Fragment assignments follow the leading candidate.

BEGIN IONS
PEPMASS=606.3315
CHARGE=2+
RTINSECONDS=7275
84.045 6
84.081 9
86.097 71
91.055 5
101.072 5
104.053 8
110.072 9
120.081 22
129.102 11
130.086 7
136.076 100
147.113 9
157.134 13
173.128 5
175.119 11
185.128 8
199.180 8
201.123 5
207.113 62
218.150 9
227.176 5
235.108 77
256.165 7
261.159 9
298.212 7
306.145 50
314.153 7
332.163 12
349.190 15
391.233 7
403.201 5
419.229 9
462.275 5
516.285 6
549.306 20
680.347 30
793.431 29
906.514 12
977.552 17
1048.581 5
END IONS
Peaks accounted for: 147.113 = y1 +K, 218.150 = y2 +A, 349.190 = y3 +M, 462.275 = y4 +L, 549.306 = y5 +S, 680.347 = y6 +M, 793.431 = y7 +I, 906.514 = y8 +L, 977.552 = y9 +A, 1048.581 = y10 +A, 235.108 = b2 +YA, 306.145 = b3 +A, 419.229 = b4 +L, 129.102 = y1-H2O, 130.086 = y1-NH3, 201.123 = y2-NH3, 332.163 = y3-NH3, 516.285 = y10-NH3(2+), 207.113 = a2, 391.233 = a4, 157.134 = internal-AL-CO, 185.128 = internal-AL, 199.180 = internal-LI-CO, 227.176 = internal-LI, 256.165 = internal-AAL, 298.212 = internal-ALI, 403.201 = internal-SLMA, 84.081 = immonium K-NH3, 86.097 = immonium L/I, 104.053 = immonium M, 136.076 = immonium Y
Possible identities:
#1 YAALIMSLMAK, 99%
PTMs: none; Molecular formula: C55H94N12O14S2; Mass error: +2.5 ppm; Bond coverage: 10 of 10; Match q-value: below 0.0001; Protein match: thiopurine S-methyltransferase (LOC127357923, A0A8C4GSQ7); Organism: Dicentrarchus labrax; Precursor neutral mass: 1210.648 Da; Residues the ladder does not order: none

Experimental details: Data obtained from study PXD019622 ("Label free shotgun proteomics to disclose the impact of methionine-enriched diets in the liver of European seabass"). This sample is of Dicentrarchus labrax origin. Conditions of this sample: material: liver; time: 85 days of feeding. Protein cleavage by trypsin. The data come from Q Exactive.